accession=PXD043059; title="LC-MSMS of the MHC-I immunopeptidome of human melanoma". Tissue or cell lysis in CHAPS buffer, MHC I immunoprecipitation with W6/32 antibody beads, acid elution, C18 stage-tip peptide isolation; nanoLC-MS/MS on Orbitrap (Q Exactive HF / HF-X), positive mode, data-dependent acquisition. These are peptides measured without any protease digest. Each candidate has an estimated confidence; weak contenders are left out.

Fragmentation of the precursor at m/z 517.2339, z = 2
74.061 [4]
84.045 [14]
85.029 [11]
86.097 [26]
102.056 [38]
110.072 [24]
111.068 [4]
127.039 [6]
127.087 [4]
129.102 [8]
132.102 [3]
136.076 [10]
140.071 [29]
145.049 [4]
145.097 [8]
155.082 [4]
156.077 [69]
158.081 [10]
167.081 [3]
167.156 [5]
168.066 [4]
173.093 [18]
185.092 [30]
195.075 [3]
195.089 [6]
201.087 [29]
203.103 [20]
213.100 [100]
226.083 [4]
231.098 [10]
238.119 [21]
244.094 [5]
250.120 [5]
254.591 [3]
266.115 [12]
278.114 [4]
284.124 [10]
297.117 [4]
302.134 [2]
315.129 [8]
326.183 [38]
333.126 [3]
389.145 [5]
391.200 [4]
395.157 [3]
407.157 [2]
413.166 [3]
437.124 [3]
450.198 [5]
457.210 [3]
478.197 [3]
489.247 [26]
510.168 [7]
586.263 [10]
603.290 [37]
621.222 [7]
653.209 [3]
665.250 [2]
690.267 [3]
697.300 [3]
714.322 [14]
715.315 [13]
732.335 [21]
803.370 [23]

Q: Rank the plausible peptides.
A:
- ETAENYLGH [0.99]

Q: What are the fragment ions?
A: {"imm T": 74.061, "imm E-H2O": 84.045, "imm L/I": 86.097, "a1+": 102.056, "imm H": 110.072, "imm Y": 136.076, "internal TA-CO": 145.097, "internal TA-H2O": 155.082, "y1+": 156.077, "internal TA": 173.093, "y2-H2O+": 195.089, "internal AE": 201.087, "a2+": 203.103, "y2+": 213.100, "internal EN-H2O": 226.083, "b2+": 231.098, "internal EN": 244.094, "internal NY-CO": 250.120, "internal NY": 278.114, "b3-H2O+": 284.124, "internal AEN-H2O": 297.117, "b3+": 302.134, "internal AEN": 315.129, "y3+": 326.183, "internal ENY-H2O": 389.145, "internal NYL": 391.200, "internal ENY": 407.157, "b4-H2O+": 413.166, "internal AENY": 478.197, "y4+": 489.247, "y5-NH3+": 586.263, "y5+": 603.290, "y6-H2O+": 714.322, "y6+": 732.335, "y7+": 803.370}